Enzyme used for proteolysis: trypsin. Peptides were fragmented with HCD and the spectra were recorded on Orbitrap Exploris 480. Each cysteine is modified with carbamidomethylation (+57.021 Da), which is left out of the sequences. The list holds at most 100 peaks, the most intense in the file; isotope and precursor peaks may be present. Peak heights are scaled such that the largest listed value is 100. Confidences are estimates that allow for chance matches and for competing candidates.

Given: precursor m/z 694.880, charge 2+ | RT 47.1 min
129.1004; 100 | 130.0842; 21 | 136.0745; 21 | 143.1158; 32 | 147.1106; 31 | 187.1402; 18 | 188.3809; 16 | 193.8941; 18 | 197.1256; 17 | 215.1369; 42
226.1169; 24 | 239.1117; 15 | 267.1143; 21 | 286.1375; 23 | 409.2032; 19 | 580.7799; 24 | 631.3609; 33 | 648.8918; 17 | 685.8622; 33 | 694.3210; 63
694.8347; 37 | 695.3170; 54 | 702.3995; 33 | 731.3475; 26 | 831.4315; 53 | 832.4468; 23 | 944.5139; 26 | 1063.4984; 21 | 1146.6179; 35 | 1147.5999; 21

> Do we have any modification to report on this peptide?
No, there is none to report.

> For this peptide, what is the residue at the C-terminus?
K = lysine.

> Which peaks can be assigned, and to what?
129.1004 y1-H2O, 130.0842 y1-NH3, 147.1106 y1, 215.1369 a2, 631.3609 y5, 685.8622 precursor-H2O++, 702.3995 y6, 831.4315 y7, 944.5139 y8, 1146.6179 y10

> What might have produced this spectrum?
ELTTLEAAAWRK - very high

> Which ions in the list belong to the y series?
y1, y5, y6, y7, y8 and y10.

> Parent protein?
Adagio protein 1 (ADO1, Q94BT6), residues 271 to 282 (not unique: other genes encoding it, 2).

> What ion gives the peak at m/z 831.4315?
The identity of the m/z 831.4315 peak is y7: the last 7 residues (EAAAWRK), charge 1+.

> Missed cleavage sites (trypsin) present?
1 left uncut: after R11.